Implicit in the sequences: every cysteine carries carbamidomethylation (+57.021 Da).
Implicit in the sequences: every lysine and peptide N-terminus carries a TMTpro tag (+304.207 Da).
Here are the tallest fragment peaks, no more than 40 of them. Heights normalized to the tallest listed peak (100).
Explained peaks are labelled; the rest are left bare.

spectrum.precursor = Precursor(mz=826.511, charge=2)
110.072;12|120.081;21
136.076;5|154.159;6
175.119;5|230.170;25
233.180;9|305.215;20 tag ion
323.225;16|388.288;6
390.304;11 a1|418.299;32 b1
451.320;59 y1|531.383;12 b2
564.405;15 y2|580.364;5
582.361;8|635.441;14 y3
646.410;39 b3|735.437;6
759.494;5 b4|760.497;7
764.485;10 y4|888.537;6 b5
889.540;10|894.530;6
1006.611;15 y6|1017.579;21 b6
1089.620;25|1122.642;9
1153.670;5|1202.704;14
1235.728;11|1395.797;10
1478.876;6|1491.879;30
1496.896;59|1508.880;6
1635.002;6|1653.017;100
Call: LLDIEEAIK
Assignment confidence: high
PTMs: only the fixed ones | Calculated mass: 1651.0053 Da | Bond coverage: 8 of 8 | Species: Python bivittatus | Precursor neutral mass: 1651.007 Da | Order not fixed by the main ion series: none

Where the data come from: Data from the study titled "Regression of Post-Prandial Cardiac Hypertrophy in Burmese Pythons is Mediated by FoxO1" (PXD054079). Sample: Python bivittatus. The sample: material: heart ventricle tissue; mixed: pooled feeding timepoints (TMT multiplex). Digest: trypsin. The instrument used was Q Exactive HF-X. Processing: isotope clusters collapsed and converted to charge 1; other peaks left as measured.